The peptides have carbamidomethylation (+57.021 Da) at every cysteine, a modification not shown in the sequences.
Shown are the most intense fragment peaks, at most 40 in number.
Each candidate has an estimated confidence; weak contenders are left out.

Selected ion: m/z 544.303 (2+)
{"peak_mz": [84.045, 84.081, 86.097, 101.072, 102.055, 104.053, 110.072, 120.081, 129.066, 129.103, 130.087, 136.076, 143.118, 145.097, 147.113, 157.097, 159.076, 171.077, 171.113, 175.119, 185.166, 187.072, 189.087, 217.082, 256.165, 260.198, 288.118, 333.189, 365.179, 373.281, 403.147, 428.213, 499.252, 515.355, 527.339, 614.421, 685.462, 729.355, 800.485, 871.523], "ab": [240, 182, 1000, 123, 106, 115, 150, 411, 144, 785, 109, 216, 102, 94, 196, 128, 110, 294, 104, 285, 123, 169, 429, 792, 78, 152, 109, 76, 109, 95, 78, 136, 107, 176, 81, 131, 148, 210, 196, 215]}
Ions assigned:
mz,ion
147.113,y1 +K
260.198,y2 +L
373.281,y3 +I
515.355,y5 +AA
614.421,y6 +V
685.462,y7 +A
800.485,y8 +D
871.523,y9 +A
217.082,b2 +TD
288.118,b3 +A
403.147,b4 +D
129.103,y1-H2O
130.087,y1-NH3
189.087,a2
143.118,internal AV-CO
159.076,internal DA-CO
171.113,internal AV
187.072,internal DA
256.165,internal AAI
84.081,imm. K-NH3
86.097,imm. L/I
Possible identities:
1. TDADAVAAILK: near certain
PTMs: none
Theoretical neutral mass: 1086.5921 Da
Backbone bonds with an ion: 8 of 10
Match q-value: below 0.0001
Source protein: TRAP dicarboxylate transporter-DctP subunit (Pden_3540, A1B7W6)
Residues: 347-357
Protein's organism: Paracoccus denitrificans
Precursor neutral mass: 1086.591 Da
Residues the ladder does not order: T1-D2

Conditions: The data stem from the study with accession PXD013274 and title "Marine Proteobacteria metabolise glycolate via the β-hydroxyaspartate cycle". The biological source of the sample is Paracoccus denitrificans PD1222. Sample details: strain: PD1222; material: cells; time: mid-exponential phase; extract: SDS lysate, tryptic peptides (SP3). Proteolytic enzyme: trypsin. Note that the instrument was Q Exactive.